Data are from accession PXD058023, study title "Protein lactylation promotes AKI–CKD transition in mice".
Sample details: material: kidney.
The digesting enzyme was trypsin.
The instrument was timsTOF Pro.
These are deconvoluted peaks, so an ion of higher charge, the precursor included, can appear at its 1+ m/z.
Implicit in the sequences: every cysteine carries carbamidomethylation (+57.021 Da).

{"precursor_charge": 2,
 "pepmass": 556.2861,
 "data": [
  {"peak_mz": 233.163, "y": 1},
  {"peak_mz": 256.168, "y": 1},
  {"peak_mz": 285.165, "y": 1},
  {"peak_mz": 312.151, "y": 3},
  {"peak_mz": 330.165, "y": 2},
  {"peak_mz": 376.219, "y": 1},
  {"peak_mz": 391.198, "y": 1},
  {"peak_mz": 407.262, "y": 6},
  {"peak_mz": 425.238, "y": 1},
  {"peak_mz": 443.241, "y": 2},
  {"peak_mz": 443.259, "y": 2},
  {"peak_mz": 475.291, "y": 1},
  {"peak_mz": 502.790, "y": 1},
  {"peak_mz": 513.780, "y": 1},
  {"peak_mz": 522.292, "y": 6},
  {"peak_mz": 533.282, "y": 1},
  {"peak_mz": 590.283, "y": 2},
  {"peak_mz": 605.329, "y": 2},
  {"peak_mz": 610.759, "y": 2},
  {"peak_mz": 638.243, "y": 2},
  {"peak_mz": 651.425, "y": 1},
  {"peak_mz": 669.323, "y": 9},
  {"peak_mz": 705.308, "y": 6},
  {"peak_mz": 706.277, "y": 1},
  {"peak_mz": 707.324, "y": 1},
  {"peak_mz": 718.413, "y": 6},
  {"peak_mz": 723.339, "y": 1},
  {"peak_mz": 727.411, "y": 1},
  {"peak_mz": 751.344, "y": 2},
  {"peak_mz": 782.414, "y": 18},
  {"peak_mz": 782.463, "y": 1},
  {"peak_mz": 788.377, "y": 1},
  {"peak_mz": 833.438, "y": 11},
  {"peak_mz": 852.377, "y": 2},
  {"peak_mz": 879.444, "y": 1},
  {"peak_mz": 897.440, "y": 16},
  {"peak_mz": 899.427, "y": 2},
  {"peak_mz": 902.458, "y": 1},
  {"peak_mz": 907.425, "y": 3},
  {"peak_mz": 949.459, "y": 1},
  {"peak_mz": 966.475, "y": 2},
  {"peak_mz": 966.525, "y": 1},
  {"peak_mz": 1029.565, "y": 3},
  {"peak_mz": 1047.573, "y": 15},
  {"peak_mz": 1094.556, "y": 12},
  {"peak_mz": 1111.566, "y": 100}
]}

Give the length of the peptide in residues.
It contains 8 residues.

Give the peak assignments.
y3 +FLK (407.262), y4 +D (522.292), y5 +M(ox) (669.323), y6 +I (782.414), y7 +D (897.440), b2 +K(hib)D (330.165), b4 +IM(ox) (590.283), b5 +D (705.308), b6 +F (852.377), y5-64 (605.329), y6-64 (718.413), y7-64 (833.438), b2-18 (312.151), b3-18 (425.238), b6-64 (788.377), precursor (1111.566)

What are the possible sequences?
K(hib)DIM(ox)DFLK, 90%

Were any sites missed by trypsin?
None were missed.

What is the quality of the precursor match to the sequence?
The calculated value is m/z 556.2888, and the resulting error is -4.9 ppm.